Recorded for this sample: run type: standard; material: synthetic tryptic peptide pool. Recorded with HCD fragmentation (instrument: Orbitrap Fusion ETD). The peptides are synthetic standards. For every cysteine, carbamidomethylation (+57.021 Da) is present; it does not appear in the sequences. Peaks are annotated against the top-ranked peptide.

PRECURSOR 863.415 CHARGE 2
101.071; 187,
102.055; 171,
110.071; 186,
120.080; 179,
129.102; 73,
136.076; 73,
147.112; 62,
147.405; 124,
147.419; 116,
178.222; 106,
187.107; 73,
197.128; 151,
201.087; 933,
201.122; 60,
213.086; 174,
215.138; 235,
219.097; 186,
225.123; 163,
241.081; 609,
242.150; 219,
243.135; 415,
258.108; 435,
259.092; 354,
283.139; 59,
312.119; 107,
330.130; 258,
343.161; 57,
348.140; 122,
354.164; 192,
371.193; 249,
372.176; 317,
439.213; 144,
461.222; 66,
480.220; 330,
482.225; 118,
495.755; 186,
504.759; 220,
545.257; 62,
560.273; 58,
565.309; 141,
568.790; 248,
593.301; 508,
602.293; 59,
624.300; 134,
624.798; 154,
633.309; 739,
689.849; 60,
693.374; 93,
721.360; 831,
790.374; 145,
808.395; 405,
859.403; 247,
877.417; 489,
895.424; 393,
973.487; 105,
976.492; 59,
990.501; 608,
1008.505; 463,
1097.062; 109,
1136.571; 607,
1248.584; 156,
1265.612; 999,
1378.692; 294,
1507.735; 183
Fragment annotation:
  101.071 imm. Q
  102.055 imm. E
  110.071 imm. H
  187.107 a2
  201.087 y2-H2O
  201.122 int. SL
  215.138 int. EL-CO
  219.097 y2
  225.123 int. EL-H2O
  241.081 int. EE-H2O
  242.150 int. LQ
  243.135 int. EL
  258.108 int. QE
  259.092 int. EE
  330.130 y3-H2O
  343.161 b3
  348.140 y3
  354.164 int. ELE-H2O
  371.193 int. LQE
  372.176 int. ELE
  439.213 b8-H2O++
  461.222 y4
  480.220 b4
  495.755 b9-H2O++
  504.759 b9++
  560.273 b10-NH3++
  565.309 a5
  568.790 b10++
  593.301 b5
  624.300 b11-H2O++
  624.798 b11-NH3++
  633.309 b11++
  689.849 b12++
  693.374 a6
  721.360 b6
  790.374 b7-H2O
  808.395 b7
  877.417 b8-H2O
  895.424 b8
  990.501 b9-H2O
  1008.505 b9
  1136.571 b10
  1248.584 b11-NH3
  1265.612 b11
  1378.692 b12
  1507.735 b13
Best match: DVQHLQSSLQELEEA
Probability: 0.99
Elemental formula: C72H116N20O29
Explained intensity: 88%
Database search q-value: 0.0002
Termini: one end was not made by the enzyme
Stretches of unproven order: D1-Q3, E14-A15